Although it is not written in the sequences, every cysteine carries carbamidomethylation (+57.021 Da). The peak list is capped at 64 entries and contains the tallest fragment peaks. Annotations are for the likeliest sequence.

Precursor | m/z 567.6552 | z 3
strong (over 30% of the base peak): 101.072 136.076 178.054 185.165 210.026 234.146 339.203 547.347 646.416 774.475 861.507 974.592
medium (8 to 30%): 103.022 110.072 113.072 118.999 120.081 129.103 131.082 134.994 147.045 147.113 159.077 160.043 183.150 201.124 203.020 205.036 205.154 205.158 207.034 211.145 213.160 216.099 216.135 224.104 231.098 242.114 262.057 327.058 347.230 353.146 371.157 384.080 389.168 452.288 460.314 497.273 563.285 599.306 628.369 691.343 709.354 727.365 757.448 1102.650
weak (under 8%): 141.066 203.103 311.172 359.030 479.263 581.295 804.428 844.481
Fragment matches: 147.113 is y1+, 234.146 is y2+, 347.230 is y3+, 460.314 is y4+, 547.347 is y5+, 646.416 is y6+, 774.475 is y7+, 861.507 is y8+, 974.592 is y9+, 1102.650 is y10+, 159.077 is b2+, 389.168 is b4+, 599.306 is b6+, 727.365 is b7+, 129.103 is y1-H2O+, 216.135 is y2-H2O+, 757.448 is y7-NH3+, 844.481 is y8-NH3+, 141.066 is b2-H2O+, 242.114 is b3-H2O+, 371.157 is b4-H2O+, 581.295 is b6-H2O+, 709.354 is b7-H2O+, 131.082 is a2+, 183.150 is int(PL-CO), 201.124 is int(IS), 203.103 is int(TT), 211.145 is int(PL), 216.099 is int(SQ), 231.098 is int(TE), 339.203 is int(PLQ), 452.288 is int(PLQI), 101.072 is Imm-Q
Top hit: GTTEPLQISQVSLISK
Probability correct: 0.99
Molecular formula: C74H129N19O26 | Intensity explained: 58% | Order not fixed by the main ion series: G1-T2, T3-E4, P5-L6

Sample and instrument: The sample derives from Homo sapiens. Recorded for this sample: strain: U2OS; material: cells; method: Q Exactive HF; fraction: F2. Enzyme used for proteolysis: trypsin. Fragmentation = HCD.